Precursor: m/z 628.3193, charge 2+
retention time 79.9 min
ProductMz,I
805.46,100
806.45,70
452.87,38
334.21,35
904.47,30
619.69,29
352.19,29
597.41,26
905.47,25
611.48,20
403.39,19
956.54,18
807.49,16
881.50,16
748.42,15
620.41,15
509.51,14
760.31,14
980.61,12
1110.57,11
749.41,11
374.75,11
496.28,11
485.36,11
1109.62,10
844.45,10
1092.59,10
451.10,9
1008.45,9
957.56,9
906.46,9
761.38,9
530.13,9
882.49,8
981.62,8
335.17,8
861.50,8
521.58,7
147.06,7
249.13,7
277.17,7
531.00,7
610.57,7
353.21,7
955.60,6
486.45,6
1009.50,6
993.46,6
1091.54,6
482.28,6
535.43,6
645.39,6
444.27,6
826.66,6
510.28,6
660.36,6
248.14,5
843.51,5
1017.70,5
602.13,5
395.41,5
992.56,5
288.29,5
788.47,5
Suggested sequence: ATAAWTGTTFTK (35%); else PEVREYYATK (5%)
Observed mass: 1254.624 Da
Matched peaks (top candidate): 147.06 = y_1, 248.14 = y_2, 395.41 = y_3, 496.28 = y_4, 597.41 = y_5, 602.13 = b_6, 760.31 = b_8, 861.50 = b_9, 1008.45 = b_10, 1109.62 = b_11, 843.51 = b_9-H2O, 1091.54 = b_11-H2O, 619.69 = precursor-H2O 2+, 761.38 = b_8 13C, 1009.50 = b_10 13C

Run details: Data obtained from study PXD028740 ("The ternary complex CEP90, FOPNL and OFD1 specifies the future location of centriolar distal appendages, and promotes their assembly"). This one is from Homo sapiens. Experimental condition: strain: HEK293 Flp-In T-REx; material: centrosome-nucleus complexes; extract: streptavidin pull-down (BioID). Proteolysis: trypsin. Instrument used: Orbitrap Fusion. Fragmentation used: CID. Fragment tolerance: 0.5 m/z.